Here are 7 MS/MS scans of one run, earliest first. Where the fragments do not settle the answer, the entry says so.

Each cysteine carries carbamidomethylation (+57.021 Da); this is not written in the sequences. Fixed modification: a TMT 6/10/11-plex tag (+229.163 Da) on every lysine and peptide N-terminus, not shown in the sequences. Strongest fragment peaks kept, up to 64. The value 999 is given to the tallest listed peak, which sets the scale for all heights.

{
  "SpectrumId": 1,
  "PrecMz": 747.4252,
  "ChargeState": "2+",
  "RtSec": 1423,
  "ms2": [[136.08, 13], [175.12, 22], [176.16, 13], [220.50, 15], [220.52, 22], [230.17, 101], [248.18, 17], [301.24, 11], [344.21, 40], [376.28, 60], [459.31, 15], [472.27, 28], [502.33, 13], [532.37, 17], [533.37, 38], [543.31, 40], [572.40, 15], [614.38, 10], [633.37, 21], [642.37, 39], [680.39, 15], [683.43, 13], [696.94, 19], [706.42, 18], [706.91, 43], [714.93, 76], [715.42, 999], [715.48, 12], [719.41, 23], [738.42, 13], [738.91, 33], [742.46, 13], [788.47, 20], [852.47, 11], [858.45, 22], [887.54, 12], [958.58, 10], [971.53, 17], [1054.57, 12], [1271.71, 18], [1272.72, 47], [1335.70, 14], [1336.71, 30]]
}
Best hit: NQAVSELM(+15.99)K (good)
Mods: oxidation on M8; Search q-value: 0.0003; Peptide ends: one end was not made by the enzyme
Identified fragments: intact tag at 230.17, b1 at 344.21, y1 at 376.28, y2-CH4SO at 459.31, b2 at 472.27, b3 at 543.31, y3-CH4SO at 572.40, a4 at 614.38, b4 at 642.37, precursor-CH4SO++ at 715.42, precursor-H2O++ at 738.42, precursor-NH3++ at 738.91, y5-CH4SO at 788.47, y5 at 852.47, b6 at 858.45, y6-CH4SO at 887.54, y7-CH4SO at 958.58, b7 at 971.53, b8-CH4SO at 1054.57

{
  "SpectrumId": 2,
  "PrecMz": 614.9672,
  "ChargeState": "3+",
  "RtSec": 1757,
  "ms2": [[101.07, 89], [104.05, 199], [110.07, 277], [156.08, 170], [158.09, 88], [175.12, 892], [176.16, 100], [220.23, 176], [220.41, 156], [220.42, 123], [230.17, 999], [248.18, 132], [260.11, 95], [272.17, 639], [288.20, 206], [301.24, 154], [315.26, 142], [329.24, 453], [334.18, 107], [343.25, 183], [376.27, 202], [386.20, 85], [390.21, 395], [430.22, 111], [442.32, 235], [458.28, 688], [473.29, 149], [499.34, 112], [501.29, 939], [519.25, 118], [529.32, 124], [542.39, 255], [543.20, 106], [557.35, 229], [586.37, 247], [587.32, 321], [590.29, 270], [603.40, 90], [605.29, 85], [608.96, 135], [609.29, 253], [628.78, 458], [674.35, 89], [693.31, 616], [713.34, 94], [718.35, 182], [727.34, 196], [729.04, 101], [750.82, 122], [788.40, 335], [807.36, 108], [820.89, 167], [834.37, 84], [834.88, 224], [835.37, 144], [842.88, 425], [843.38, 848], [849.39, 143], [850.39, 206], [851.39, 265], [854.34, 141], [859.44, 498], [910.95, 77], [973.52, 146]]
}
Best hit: no confident match

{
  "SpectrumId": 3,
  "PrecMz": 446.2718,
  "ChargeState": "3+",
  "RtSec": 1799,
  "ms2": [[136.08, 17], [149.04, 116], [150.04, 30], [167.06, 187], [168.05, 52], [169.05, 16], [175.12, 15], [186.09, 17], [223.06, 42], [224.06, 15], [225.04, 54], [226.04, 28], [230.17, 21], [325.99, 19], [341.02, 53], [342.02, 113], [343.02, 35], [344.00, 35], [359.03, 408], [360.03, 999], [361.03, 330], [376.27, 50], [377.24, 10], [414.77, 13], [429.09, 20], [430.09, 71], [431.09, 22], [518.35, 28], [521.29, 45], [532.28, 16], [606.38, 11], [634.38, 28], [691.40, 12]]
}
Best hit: FSGIGQAAK (good)
Mods: only the fixed ones; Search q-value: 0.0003; Peptide ends: one end was not made by the enzyme
Identified fragments: intact tag at 230.17, y1 at 376.27, b1 at 377.24, y3 at 518.35, b3 at 521.29, a4 at 606.38, b4 at 634.38, b5 at 691.40

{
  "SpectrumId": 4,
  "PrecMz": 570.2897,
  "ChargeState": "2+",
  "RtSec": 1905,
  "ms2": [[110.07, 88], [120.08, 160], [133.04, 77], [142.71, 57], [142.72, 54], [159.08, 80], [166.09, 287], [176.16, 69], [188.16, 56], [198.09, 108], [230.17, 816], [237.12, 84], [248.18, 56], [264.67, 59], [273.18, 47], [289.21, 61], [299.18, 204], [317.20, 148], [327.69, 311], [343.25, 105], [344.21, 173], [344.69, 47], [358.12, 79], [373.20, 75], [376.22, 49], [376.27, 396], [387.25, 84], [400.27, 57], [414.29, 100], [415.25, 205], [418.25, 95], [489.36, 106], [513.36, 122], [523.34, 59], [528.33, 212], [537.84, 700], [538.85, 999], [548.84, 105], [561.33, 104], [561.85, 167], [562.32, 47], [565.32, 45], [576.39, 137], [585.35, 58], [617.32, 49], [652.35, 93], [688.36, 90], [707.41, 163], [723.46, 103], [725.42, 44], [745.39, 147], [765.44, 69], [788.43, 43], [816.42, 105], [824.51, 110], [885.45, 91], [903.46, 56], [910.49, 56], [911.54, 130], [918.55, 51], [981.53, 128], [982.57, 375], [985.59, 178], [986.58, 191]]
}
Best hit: GLQCGASAF (good)
Mods: only the fixed ones; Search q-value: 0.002; Peptide ends: one end was not made by the enzyme
Identified fragments: imm F at 120.08, imm C(cam) at 133.04, y1 at 166.09, intact tag at 230.17, y2 at 237.12, b2 at 400.27, b3 at 528.33, b4 at 688.36, b5 at 745.39, a6 at 788.43, b6 at 816.42, b7-H2O at 885.45, b7 at 903.46

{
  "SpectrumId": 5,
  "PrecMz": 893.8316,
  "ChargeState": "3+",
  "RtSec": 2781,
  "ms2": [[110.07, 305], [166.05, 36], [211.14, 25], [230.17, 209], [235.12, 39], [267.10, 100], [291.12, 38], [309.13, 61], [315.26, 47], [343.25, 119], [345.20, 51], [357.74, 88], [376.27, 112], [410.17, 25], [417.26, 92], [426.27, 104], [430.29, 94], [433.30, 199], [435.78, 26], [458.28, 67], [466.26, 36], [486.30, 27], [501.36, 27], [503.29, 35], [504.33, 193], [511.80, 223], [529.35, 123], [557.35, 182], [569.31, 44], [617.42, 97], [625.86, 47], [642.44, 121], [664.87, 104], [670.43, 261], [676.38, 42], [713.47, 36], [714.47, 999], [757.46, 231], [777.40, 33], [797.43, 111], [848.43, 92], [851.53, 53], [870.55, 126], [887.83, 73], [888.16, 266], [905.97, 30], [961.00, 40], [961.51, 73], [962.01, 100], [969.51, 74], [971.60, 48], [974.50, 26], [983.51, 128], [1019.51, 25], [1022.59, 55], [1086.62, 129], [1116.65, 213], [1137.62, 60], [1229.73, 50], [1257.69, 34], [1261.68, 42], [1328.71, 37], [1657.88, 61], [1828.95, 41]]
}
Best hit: LSVIDITDGNATLDGNHPLAGK (firm)
Mods: only the fixed ones; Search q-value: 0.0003; Peptide ends: one end was not made by the enzyme
Identified fragments: imm H at 110.07, PL internal at 211.14, intact tag at 230.17, HP internal at 235.12, GNH internal at 309.13, a1 at 315.26, b1 at 343.25, y5++ at 357.74, y1 at 376.27, y6++ at 426.27, b2 at 430.29, y2 at 433.30, a3 at 501.36, y8-NH3++ at 503.29, y3 at 504.33, y8++ at 511.80, b3 at 529.35, y9++ at 569.31, y4 at 617.42, y10++ at 625.86, b4 at 642.44, y11++ at 676.38, y5 at 714.47, b5 at 757.46, y14++ at 797.43, y6 at 851.53, b6 at 870.55, precursor-H2O+++ at 887.83, precursor-NH3+++ at 888.16, y17++ at 962.01, b7 at 971.60, b17-H2O++ at 974.50, b17++ at 983.51, y8 at 1022.59, b8 at 1086.62, y9 at 1137.62, b10 at 1257.69, b11 at 1328.71, b14 at 1657.88, b16 at 1828.95

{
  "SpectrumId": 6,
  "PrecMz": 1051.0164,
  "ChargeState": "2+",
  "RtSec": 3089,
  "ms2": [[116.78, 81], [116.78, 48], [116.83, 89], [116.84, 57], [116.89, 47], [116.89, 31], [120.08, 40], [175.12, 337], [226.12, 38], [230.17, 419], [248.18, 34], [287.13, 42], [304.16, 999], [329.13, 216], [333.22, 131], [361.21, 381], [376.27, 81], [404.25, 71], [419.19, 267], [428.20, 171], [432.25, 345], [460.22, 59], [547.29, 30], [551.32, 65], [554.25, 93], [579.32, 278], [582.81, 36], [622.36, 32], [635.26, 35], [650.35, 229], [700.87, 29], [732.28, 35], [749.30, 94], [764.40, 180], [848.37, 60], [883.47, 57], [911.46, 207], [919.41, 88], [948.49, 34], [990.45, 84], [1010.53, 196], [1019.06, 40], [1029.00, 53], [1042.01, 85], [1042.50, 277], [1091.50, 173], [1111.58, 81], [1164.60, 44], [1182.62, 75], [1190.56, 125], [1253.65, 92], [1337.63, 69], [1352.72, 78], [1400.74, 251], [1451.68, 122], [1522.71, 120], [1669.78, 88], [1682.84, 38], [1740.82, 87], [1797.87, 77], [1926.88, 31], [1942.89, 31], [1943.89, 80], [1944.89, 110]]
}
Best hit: MAFANFVTAAVNTDDER (firm)
Mods: only the fixed ones; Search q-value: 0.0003; Peptide ends: one end was not made by the enzyme
Identified fragments: imm F at 120.08, y1 at 175.12, intact tag at 230.17, y2-NH3 at 287.13, y2 at 304.16, a1 at 333.22, b1 at 361.21, a2 at 404.25, y3 at 419.19, b2 at 432.25, a3 at 551.32, b3 at 579.32, a4 at 622.36, y5 at 635.26, b4 at 650.35, y6-NH3 at 732.28, y6 at 749.30, b5 at 764.40, y7 at 848.37, a6 at 883.47, b6 at 911.46, y8 at 919.41, y9 at 990.45, b7 at 1010.53, precursor-H2O++ at 1042.01, precursor-NH3++ at 1042.50, y10 at 1091.50, b8 at 1111.58, b9-H2O at 1164.60, b9 at 1182.62, y11 at 1190.56, b10 at 1253.65, y12 at 1337.63, b11 at 1352.72, y13 at 1451.68, y14 at 1522.71, y15 at 1669.78, b14 at 1682.84, y16 at 1740.82, b15 at 1797.87

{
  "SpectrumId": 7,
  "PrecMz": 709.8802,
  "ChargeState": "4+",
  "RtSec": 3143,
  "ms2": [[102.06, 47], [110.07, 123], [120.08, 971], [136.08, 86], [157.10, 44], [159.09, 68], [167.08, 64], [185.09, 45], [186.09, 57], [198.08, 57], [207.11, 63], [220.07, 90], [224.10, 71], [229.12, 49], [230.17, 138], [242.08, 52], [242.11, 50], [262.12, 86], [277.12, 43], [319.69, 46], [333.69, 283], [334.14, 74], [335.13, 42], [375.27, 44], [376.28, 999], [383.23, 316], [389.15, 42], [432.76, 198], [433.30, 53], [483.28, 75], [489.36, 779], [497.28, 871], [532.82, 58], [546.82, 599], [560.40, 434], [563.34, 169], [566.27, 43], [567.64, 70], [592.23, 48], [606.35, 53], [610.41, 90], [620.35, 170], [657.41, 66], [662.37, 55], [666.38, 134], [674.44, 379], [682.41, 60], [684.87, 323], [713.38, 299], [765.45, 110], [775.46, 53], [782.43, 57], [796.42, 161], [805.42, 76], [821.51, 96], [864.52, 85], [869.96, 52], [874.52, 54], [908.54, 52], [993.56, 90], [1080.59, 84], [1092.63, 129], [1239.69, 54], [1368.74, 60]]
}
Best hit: ELGHVVEVFEGPSFN(+0.98)GSFNALK (good)
Mods: deamidation on N15
Identified fragments: imm E at 102.06, imm H at 110.07, imm F at 120.08, PS-CO internal at 157.10, PS-H2O internal at 167.08, PS internal at 185.09, NA internal at 186.09, GPS-H2O internal at 224.10, VE internal at 229.12, intact tag at 230.17, GPS internal at 242.11, FN internal at 262.12, FE internal at 277.12, b4++ at 333.69, FEG internal at 334.14, y1 at 376.28, b5++ at 383.23, b6++ at 432.76, y7++ at 483.28, y2 at 489.36, b7++ at 497.28, b8++ at 546.82, y3 at 560.40, b9++ at 620.35, y4-NH3 at 657.41, b4 at 666.38, y4 at 674.44, b10++ at 684.87, b11++ at 713.38, b5 at 765.45, b13-H2O++ at 796.42, b13++ at 805.42, y5 at 821.51, b6 at 864.52, b14-H2O++ at 869.96, y6 at 908.54, b7 at 993.56, y8 at 1080.59, b8 at 1092.63, b9 at 1239.69, b10 at 1368.74

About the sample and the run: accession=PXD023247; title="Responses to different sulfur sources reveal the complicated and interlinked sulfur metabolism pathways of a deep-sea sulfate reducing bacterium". The sample originates from Oceanidesulfovibrio marinus. Experimental condition: run type: fraction series; strain: CS1; material: cells. Protease for the digest: trypsin. Spectra from Q Exactive Plus, fragmentation method HCD.